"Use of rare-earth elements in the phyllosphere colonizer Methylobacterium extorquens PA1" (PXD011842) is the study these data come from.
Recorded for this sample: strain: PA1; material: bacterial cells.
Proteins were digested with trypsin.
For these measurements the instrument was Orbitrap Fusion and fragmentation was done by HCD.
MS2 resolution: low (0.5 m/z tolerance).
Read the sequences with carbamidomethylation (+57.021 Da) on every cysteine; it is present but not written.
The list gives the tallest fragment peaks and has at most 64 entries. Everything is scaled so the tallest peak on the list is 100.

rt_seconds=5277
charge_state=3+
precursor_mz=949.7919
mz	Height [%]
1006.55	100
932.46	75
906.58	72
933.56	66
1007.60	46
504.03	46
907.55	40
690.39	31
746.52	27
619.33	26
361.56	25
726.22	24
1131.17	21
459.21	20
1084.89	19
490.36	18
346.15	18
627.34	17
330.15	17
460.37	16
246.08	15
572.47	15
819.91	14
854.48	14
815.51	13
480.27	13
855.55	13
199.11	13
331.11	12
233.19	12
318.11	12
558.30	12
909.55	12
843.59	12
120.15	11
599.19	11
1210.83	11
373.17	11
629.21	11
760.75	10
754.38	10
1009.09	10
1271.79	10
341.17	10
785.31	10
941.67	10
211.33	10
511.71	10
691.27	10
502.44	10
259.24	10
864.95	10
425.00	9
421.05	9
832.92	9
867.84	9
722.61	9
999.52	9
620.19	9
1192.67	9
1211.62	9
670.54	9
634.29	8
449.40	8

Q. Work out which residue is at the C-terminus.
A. It is arginine (R).

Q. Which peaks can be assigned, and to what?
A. y3 +GNR 346.15, y4 +L 459.21, y5 +V 558.30, y7 +GM 746.52, y8 +Y 909.55, y9 +P 1006.55, y9++ 504.03, b5 480.27, b6 +F 627.34, b7 +V 726.22, b9++ +GG 421.05, b14++ 670.54, b16++ +ND 785.31, b17++ +C 864.95, imm F 120.15, y9 iso1 1007.60

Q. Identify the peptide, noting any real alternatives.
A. VGDHAFVGGLSGLENDCIPYGMVLGNR, very strong

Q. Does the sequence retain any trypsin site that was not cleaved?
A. No missed cleavages.

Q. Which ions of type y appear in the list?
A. y3, y4, y5, y7, y8 and y9.